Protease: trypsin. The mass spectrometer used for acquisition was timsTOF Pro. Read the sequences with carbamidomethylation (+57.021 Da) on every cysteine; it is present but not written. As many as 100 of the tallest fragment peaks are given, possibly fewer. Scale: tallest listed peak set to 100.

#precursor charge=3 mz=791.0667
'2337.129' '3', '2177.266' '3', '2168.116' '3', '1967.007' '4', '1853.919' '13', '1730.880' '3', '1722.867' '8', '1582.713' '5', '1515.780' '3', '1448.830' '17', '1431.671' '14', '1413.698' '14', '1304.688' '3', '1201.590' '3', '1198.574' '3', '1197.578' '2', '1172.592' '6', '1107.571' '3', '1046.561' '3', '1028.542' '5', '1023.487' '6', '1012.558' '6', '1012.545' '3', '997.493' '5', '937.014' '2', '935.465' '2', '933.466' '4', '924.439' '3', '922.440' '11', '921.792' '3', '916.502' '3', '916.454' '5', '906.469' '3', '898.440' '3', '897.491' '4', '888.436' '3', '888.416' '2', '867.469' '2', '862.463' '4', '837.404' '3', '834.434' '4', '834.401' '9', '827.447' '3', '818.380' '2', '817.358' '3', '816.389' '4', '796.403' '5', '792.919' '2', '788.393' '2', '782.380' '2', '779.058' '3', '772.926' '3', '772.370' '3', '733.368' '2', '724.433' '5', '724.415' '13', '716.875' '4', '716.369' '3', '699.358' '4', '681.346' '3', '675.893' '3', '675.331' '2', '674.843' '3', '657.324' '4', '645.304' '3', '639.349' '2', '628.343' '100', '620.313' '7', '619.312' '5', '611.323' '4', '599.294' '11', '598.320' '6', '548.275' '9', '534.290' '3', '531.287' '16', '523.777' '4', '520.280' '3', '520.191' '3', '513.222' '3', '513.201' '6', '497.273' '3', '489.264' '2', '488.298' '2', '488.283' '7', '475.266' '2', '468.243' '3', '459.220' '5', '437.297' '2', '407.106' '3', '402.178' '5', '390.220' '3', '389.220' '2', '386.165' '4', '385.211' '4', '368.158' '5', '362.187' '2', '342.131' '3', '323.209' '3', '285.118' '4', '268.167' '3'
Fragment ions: y(5) = 531.287; y(6) +P = 628.343; y(8) +M[+15.9949]F = 922.440; y(9) +T = 1023.487; b(3) +[+27.9949]-KDL = 385.211; b(4) +Y = 548.275; b(5) +A = 619.312; b(7) +NT = 834.401; b(8) +V = 933.466; b(9) +L = 1046.561; b(9) 2+ = 523.777; b(13) 2+ = 674.843; y(6)-NH3 = 611.323; b(7)-H2O = 816.389; b(7)-NH3 = 817.358; b(8)-NH3 = 916.454; b(9)-H2O = 1028.542; b(11)-H2O = 1172.592; b(14)-H2O 2+ = 716.369; b(19)-NH3 2+ = 997.493; a(4) = 520.280; int. PGI = 268.167; b(14)-H2O 2+ iso1 = 716.875
Possible identities:
* [+27.9949]-KDLYANTVLSGGTTM[+15.9949]FPGIADR (very weak, 20%)
* K[+27.9949]DLYANTVLSGGTTM[+15.9949]FPGIADR (very weak, 20%)
* other (weak, 60%)
The doubt is over which residue is modified.
Neutral mass: 2370.178 Da